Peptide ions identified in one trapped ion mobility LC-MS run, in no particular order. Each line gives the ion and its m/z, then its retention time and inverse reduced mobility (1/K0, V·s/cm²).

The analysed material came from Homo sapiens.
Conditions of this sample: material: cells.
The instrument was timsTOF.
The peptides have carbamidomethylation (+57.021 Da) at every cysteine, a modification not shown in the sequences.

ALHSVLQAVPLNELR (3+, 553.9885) RT 57.5 min; 1/K0 = 0.817
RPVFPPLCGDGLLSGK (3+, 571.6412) RT 58.4 min; 1/K0 = 0.835
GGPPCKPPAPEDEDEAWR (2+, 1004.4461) RT 26.5 min; 1/K0 = 1.151
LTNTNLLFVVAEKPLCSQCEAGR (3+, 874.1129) RT 67.1 min; 1/K0 = 1.002
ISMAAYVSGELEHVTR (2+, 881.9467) RT 62.5 min; 1/K0 = 1.194
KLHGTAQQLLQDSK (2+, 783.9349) RT 15.2 min; 1/K0 = 1.074
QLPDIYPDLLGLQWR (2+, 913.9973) RT 86.1 min; 1/K0 = 1.156
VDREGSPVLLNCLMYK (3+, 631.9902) RT 56.1 min; 1/K0 = 0.846
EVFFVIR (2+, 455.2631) RT 58.9 min; 1/K0 = 0.807
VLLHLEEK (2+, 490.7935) RT 25.1 min; 1/K0 = 0.889
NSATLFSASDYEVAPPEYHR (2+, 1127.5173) RT 51.6 min; 1/K0 = 1.270
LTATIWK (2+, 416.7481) RT 35.7 min; 1/K0 = 0.761
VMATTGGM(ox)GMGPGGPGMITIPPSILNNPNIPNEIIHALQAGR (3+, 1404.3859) RT 89.6 min; 1/K0 = 1.213
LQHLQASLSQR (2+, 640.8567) RT 16.6 min; 1/K0 = 0.986
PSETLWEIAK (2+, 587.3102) RT 50.0 min; 1/K0 = 0.915
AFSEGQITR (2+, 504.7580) RT 17.6 min; 1/K0 = 0.848
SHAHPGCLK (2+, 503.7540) RT 5.0 min; 1/K0 = 0.842